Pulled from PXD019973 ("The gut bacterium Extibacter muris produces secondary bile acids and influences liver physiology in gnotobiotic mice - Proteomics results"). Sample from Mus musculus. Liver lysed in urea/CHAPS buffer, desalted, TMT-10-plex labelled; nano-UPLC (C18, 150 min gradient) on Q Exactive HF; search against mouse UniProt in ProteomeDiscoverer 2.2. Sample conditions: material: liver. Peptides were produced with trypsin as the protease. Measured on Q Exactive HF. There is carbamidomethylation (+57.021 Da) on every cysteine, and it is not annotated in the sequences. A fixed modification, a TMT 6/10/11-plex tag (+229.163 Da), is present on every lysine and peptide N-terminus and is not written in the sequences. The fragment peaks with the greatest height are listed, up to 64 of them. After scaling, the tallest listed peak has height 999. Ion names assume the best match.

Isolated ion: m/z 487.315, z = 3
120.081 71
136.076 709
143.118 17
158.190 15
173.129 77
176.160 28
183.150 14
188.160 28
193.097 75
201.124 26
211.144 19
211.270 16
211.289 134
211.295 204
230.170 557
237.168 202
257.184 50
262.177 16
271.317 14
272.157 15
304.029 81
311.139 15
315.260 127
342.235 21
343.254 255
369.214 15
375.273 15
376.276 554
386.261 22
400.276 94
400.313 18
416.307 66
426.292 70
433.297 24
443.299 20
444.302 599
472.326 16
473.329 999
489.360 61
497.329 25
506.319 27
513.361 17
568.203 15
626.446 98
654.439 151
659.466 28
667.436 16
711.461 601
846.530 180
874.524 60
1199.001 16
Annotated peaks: 376.276: y1 | 473.329: y2 | 237.168: y2^2 | 343.254: b1 | 444.302: b2 | 654.439: b4 | 711.461: b5 | 874.524: b6 | 426.292: b2-H2O | 315.260: a1 | 416.307: a2 | 513.361: a3 | 626.446: a4 | 846.530: a6 | 183.150: int PI-CO | 211.144: int PI | 369.214: int TPIG | 136.076: immonium Y | 230.170: intact tag
ID: LTPIGYIPK - very high
Calculated monoisotopic mass: 1458.9216 Da | Share of listed intensity explained: 80% | Residues the ladder does not order: P3-I4